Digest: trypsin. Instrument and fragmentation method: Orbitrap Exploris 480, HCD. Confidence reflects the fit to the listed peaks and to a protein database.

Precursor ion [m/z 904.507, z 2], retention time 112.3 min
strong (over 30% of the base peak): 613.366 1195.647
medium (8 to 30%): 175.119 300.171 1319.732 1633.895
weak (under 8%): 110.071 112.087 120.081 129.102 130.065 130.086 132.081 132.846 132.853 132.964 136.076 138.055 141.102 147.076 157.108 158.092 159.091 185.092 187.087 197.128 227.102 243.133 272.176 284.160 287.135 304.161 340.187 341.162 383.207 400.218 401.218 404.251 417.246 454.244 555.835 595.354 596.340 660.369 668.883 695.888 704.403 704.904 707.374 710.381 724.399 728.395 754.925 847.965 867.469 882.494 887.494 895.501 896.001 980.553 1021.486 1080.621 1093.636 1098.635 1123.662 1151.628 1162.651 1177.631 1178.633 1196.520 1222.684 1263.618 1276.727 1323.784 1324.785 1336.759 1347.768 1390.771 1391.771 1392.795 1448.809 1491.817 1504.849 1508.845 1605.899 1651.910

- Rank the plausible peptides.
  * LWTAPELLRDPVLER [99%]

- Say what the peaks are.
  613.366 y5; 1195.647 b10; 175.119 y1; 1319.732 y11-NH3; 300.171 b2; 1633.895 b14; 401.218 b3; 896.001 parent-NH3 2+; 1491.817 y13-NH3; 555.835 y9 2+; 272.176 a2; 895.501 parent-H2O 2+; 1391.771 b12; 668.883 y11 2+; 383.207 b3-H2O; 660.369 y11-NH3 2+; 454.244 b4-H2O; 728.395 y6; 1390.771 y12-NH3; 754.925 y13 2+; 1080.621 b9; 980.553 y8-NH3; 1336.759 y11; 159.091 immonium W; 596.340 y5-NH3; 1605.899 a14; 1093.636 y9-NH3; 704.904 y12 2+ iso1; 400.218 y3-NH3; 704.403 y12 2+; 867.469 y7-NH3; 227.102 internal PE; 847.965 y14 2+; 1504.849 b13; 304.161 y2; 197.128 internal PV; 287.135 y2-NH3; 710.381 y6-H2O; 1178.633 b10-H2O iso1; 112.087 immonium R-NH3; 1222.684 y10-NH3; 724.399 internal PELLRD; 417.246 y3; 340.187 internal PEL; 158.092 y1-NH3; 157.108 y1-H2O; 695.888 y12-NH3 2+; 595.354 y5-H2O; 1508.845 y13; 243.133 internal EL; 1177.631 b10-H2O

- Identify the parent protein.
  Retinal guanylyl cyclase 1 (GUCY2D, P55203), residues 712 to 726.

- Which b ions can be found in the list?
  b2, b3, b9, b10, b12, b13 and b14.